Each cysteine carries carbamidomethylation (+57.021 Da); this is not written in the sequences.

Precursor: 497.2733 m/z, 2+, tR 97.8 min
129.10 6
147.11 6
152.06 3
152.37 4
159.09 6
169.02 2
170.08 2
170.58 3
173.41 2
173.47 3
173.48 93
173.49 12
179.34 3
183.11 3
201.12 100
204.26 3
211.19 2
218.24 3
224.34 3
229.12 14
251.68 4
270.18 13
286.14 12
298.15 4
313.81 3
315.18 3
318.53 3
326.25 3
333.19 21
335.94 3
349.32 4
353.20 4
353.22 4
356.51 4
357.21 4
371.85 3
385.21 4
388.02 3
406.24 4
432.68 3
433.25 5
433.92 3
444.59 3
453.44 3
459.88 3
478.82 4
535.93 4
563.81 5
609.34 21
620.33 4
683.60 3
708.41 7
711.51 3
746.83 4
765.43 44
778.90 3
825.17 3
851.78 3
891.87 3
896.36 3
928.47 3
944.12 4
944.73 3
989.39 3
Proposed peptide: DLGVLYWK (99%)
Chemical formula: C49H72N10O12 | Error: -1.1 ppm | Explained intensity: 50% | Bonds covered: 5 of 7 | Protein's organism: Chlamydomonas reinhardtii | Precursor neutral mass: 992.532 Da | Order not shown by the fragments: D1-L2, L5-Y6
Peak identities:
129.10 6 y1-H2O
147.11 6 y1
152.06 3 unassigned
152.37 4 unassigned
159.09 6 immonium W
169.02 2 unassigned
170.08 2 unassigned
170.58 3 unassigned
173.41 2 unassigned
173.47 3 unassigned
173.48 93 unassigned
173.49 12 unassigned
179.34 3 unassigned
183.11 3 unassigned
201.12 100 a2
204.26 3 unassigned
211.19 2 unassigned
218.24 3 unassigned
224.34 3 unassigned
229.12 14 b2
251.68 4 unassigned
270.18 13 internal-LGV
286.14 12 b3
298.15 4 unassigned
313.81 3 unassigned
315.18 3 y2-H2O
318.53 3 unassigned
326.25 3 unassigned
333.19 21 y2
335.94 3 unassigned
349.32 4 unassigned
353.20 4 unassigned
353.22 4 unassigned
356.51 4 unassigned
357.21 4 a4
371.85 3 unassigned
385.21 4 b4
388.02 3 unassigned
406.24 4 unassigned
432.68 3 unassigned
433.25 5 internal-GVLY
433.92 3 unassigned
444.59 3 unassigned
453.44 3 unassigned
459.88 3 unassigned
478.82 4 unassigned
535.93 4 unassigned
563.81 5 unassigned
609.34 21 y4
620.33 4 unassigned
683.60 3 unassigned
708.41 7 y5
711.51 3 unassigned
746.83 4 unassigned
765.43 44 y6
778.90 3 unassigned
825.17 3 unassigned
851.78 3 unassigned
891.87 3 unassigned
896.36 3 unassigned
928.47 3 unassigned
944.12 4 unassigned
944.73 3 unassigned
989.39 3 unassigned

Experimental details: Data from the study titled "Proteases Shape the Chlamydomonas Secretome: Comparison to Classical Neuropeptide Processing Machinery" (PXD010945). Organism(s): Chlamydomonas reinhardtii. Recorded for this sample: material: soluble secretome of mating gametes; extract: SDS-PAGE gel slice, tryptic digest. Digestion enzyme: trypsin. Mass spectrometer: Orbitrap Fusion. Fragmentation method: HCD.